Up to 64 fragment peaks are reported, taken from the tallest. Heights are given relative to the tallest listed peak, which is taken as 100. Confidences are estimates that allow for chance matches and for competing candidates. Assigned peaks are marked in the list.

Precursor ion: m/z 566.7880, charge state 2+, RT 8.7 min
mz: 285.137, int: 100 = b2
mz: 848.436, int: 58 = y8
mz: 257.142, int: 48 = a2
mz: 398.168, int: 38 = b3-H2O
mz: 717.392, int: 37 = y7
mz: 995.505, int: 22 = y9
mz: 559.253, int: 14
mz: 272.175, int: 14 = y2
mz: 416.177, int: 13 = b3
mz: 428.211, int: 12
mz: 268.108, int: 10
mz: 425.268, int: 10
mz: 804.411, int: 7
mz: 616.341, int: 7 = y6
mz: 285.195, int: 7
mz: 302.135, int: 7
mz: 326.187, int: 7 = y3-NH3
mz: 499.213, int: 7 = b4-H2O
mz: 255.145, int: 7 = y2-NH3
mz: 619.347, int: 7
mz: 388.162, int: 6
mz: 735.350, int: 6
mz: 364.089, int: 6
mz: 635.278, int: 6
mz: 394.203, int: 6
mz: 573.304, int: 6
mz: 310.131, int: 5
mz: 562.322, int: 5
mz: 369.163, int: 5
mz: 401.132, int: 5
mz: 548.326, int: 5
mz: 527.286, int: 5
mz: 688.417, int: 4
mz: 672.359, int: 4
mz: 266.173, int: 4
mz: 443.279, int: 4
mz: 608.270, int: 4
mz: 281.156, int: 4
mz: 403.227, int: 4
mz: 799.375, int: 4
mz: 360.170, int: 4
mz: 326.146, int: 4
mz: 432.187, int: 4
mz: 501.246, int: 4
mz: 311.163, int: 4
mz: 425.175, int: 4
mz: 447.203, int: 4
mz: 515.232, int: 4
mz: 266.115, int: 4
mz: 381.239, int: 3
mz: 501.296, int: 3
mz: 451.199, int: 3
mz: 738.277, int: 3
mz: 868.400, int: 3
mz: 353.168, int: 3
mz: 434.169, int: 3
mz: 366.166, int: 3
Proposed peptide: HFMTATTAPR
Estimated probability: 0.99
Mods: none
Molecular formula: C49H77N15O14S
Precursor mass error: +10.5 ppm
Matched intensity: 60%
Backbone bonds with an ion: 5 of 9
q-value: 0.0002
From protein: Eukaryotic translation initiation factor 2A (LOC123401582, A0A8I6Y2M3)
Protein's organism: Hordeum vulgare
Neutral mass: 1131.561 Da

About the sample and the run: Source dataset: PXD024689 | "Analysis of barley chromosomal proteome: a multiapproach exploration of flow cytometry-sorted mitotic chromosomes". The sample comes from Hordeum vulgare. The proteins had been digested by trypsin. The peptides were measured on maXis.